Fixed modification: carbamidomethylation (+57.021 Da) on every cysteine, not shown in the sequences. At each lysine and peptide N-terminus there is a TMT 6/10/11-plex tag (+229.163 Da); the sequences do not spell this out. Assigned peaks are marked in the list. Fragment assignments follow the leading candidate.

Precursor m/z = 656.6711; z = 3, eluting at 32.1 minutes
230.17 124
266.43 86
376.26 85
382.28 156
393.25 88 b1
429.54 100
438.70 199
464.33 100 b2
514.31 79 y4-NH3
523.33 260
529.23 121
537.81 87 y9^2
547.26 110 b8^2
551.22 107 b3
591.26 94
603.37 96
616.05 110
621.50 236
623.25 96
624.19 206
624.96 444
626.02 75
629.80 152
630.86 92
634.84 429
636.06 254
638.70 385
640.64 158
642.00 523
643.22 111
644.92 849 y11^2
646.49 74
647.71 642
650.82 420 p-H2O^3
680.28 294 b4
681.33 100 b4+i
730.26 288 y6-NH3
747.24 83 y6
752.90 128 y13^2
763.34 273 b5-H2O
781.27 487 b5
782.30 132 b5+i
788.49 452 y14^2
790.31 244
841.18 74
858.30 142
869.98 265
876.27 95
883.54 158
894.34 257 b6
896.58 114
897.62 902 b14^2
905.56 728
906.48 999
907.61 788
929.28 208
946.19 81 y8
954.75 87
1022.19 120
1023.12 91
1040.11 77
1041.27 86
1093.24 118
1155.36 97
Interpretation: YASETLQAQSEEARR
Match confidence: 0.99
Chemical formula: C79[13C]4H135N24[15N]O30; Theoretical neutral mass: 1966.9911 Da; Intensity explained: 35%; Bonds covered: 10 of 14; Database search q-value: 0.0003; Source protein: Pre-mRNA-splicing factor ISY1 homolog (ISY1, Q9ULR0); Position in protein: 267-281; Organism: Homo sapiens; Observed mass: 1966.991 Da; Order taken from the database: S10-R14

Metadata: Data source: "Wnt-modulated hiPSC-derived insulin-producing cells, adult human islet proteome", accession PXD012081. Sample organism: Homo sapiens. Sample conditions: run type: fraction series; material: hiPSC-derived pancreatic endocrine cells and adult pancreatic islets (mixed in TMT pool); extract: basic pH reversed-phase peptide fraction. Digestion protease: trypsin. Fragment spectra were generated by CID and measured on Orbitrap Fusion. Expect fragment mass errors of up to 0.5 m/z.